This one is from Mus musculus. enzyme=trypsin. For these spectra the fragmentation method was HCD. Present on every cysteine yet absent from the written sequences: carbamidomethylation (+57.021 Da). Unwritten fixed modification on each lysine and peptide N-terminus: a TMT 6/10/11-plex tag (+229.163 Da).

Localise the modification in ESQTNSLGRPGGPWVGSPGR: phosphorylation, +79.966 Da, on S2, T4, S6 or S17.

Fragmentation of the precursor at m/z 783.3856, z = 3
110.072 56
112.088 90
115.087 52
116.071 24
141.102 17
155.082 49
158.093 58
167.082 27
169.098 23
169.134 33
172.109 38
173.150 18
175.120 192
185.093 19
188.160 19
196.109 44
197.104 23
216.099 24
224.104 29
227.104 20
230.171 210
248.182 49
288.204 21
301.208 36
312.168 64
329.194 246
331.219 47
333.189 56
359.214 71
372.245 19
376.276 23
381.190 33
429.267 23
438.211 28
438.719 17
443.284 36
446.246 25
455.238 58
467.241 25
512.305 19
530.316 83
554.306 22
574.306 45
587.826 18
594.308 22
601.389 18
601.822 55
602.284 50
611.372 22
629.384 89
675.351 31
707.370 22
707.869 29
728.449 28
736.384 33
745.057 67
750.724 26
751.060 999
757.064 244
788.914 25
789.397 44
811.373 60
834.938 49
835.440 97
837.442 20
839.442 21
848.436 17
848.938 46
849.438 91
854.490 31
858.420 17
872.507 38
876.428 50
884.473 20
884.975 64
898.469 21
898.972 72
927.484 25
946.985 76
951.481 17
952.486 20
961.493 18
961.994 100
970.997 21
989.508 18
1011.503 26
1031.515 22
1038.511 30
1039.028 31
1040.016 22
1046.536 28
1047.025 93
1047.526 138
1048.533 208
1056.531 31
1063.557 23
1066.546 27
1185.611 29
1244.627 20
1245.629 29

Modified at S17: ESQTNSLGRPGGPWVGS[Phospho]PGR. A fit to b9(2+) at 601.822, b14(2+) at 848.938 and b6 at 876.428 is obtained with S17 and not with S6. Fits S17, not T4: b9(2+) at 601.822, b14(2+) at 848.938 and b6 at 876.428. Ion(s) b9(2+) at 601.822, b14(2+) at 848.938 and b6 at 876.428: match for S17, no match for S2.

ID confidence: 99%
Fragment matches:
immonium R-NH3	112.09
y1-NH3	158.09
y1	175.12
tag ion	230.17
y3-NH3	312.17
y3	329.19
a1	331.22
b1	359.21
b2	446.25
y5-H3PO4	455.24
y6-H3PO4	554.31
b3	574.31
PGGPWV internal	594.31
b9(2+)	601.82
b4	675.35
b12(2+)	707.37
b12(2+) 13C	707.87
precursor-H3PO4(3+)	750.72
b5	789.40
y8-H3PO4	837.44
a6	848.44
b14(2+)	848.94
b14(2+) 13C	849.44
b6-H2O	858.42
b6	876.43
b15(2+)	898.47
y10-H3PO4	951.48
y10-H3PO4 13C	952.49
b17-H3PO4(2+)	961.49
b7	989.51
b8	1046.54
y11-H3PO4	1048.53
b9-NH3	1185.61